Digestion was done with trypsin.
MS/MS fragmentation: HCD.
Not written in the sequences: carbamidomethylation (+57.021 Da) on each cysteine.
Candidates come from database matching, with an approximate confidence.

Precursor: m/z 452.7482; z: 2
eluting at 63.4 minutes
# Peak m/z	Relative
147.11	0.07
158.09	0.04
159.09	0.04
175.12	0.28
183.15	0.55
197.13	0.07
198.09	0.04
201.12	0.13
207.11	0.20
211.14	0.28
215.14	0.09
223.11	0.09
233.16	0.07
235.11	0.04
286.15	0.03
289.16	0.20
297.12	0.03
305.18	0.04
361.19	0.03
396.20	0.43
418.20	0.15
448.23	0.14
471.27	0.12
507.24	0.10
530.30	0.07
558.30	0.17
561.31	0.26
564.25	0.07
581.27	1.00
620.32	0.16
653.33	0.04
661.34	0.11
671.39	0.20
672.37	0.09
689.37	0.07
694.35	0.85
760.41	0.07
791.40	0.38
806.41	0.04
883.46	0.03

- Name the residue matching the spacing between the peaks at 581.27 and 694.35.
  Delta = 113.08; match: leucine or isoleucine (L/I) (residue mass 113.08).

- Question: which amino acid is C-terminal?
  Residue: arginine (R).

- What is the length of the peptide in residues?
  Residue count: 7.

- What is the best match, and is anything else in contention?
  LPIYENR
How sure: probable, 85%
Also possible: LPLYENR, outside chance, 10%
I/L variants: identical fragment masses.

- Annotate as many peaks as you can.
  y(1)-17 158.09, y(1) 175.12, a(2) 183.15, b(2) 211.14, y(2) 289.16, y(6)^2 396.20, y(3) 418.20, y(4) 581.27, y(5) 694.35, y(6) 791.40

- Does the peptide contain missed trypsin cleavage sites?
  No.

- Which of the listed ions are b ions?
  b2.

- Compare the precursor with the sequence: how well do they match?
  Expected m/z 452.7480; deviation +0.5 ppm.

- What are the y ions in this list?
  y1, y2, y3, y4, y5 and y6.